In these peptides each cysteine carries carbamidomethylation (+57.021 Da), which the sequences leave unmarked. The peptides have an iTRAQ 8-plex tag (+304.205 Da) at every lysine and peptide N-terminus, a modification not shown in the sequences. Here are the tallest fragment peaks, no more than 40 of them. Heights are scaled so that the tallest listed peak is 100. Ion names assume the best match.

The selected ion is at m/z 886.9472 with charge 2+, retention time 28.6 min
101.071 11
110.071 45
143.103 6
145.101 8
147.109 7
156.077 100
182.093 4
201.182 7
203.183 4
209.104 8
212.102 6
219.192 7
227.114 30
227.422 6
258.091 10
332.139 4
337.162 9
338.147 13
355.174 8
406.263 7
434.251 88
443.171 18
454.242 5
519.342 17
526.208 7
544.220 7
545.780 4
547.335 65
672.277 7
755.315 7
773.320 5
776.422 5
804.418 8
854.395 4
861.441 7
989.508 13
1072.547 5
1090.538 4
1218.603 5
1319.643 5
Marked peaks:
- Q immonium, 101.071
- H immonium, 110.071
- y(1), 156.077
- y(2)-H2O, 209.104
- y(2), 227.114
- int(PC), 258.091
- y(3)-H2O, 337.162
- y(3)-NH3, 338.147
- y(3), 355.174
- a(1), 406.263
- b(1), 434.251
- int(PCGQ), 443.171
- y(4), 454.242
- a(2), 519.342
- int(PCGQT), 544.220
- b(2), 547.335
- int(PCGQTQ), 672.277
- a(4), 776.422
- b(4), 804.418
- b(5), 861.441
- b(6), 989.508
- b(7)-H2O, 1072.547
- b(7), 1090.538
- b(8), 1218.603
- b(9), 1319.643
Leading candidate: ELPCGQTQTVQAH
Estimated probability: 99%
Elemental formula: C67[13C]7H121N22[15N]O25S | Calculated monoisotopic mass: 1771.8830 Da | Precursor mass error: -1.8 ppm | Share of listed intensity explained: 85% | Bonds covered: 11 of 12 | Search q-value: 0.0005 | Precursor neutral mass: 1771.880 Da | Stretches of unproven order: P3-C4

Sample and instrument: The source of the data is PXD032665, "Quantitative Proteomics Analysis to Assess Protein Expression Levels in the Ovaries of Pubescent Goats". The sample analysed here came from Capra hircus. Conditions of this sample: strain: Anhui white goat; material: ovary; itraq mix: prepubertal and pubertal ovaries. Enzyme: trypsin. MS/MS acquired on Q Exactive HF.